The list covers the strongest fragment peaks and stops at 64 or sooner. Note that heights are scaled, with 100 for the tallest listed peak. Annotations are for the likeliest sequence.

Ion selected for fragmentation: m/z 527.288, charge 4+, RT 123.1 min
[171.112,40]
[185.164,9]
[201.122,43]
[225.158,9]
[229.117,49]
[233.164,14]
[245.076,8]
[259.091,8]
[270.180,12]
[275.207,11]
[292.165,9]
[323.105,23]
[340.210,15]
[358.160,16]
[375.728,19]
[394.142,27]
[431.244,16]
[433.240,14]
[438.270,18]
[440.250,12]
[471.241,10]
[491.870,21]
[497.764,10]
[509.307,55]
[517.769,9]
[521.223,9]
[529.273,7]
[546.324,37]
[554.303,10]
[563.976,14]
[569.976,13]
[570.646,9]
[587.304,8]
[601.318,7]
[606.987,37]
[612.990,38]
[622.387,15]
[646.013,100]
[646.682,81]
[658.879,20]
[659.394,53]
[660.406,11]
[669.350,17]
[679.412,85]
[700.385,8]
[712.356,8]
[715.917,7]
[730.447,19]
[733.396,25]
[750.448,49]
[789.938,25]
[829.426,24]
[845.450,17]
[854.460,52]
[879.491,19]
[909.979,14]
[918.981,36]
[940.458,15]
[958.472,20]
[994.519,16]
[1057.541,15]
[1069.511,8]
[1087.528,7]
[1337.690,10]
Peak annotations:
  275.207 y2 +KK
  438.270 y3 +Y
  509.307 y4 +A
  622.387 y5 +I
  679.412 y6 +G
  340.210 y6++
  750.448 y7 +A
  375.728 y7++
  879.491 y8 +E
  440.250 y8++
  994.519 y9 +D
  497.764 y9++
  554.303 y10++ +L
  1337.690 y12 +TE
  669.350 y12++
  733.396 y13++ +K
  789.938 y14++ +L
  854.460 y15++ +E
  569.976 y15+++
  918.981 y16++ +E
  612.990 y16+++
  646.013 y17+++ +V
  171.112 b2 +GL
  270.180 b3 +V
  431.244 y8-H2O++
  845.450 y15-H2O++
  909.979 y16-H2O++
  201.122 VE-CO internal
  229.117 VE internal
  245.076 DE internal
  259.091 EE internal
  292.165 YK internal
  358.160 VEE internal
  471.241 LVEE internal
Putative peptide: GLVEELKTELDEAGIAYKK
Posterior probability: 0.99
PTMs: none; Theoretical neutral mass: 2105.1256 Da; Share of listed intensity explained: 62%; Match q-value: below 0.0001; Protein's organism: [Clostridium] asparagiforme; Stretches of unproven order: G1-L2, T8-E9

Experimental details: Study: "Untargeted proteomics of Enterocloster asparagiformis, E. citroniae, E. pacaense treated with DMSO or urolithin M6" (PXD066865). Conditions of this sample: material: cell lysate; treatment: vehicle (DMSO); time: 4 h. The digesting enzyme was trypsin. Data were collected on Orbitrap Fusion.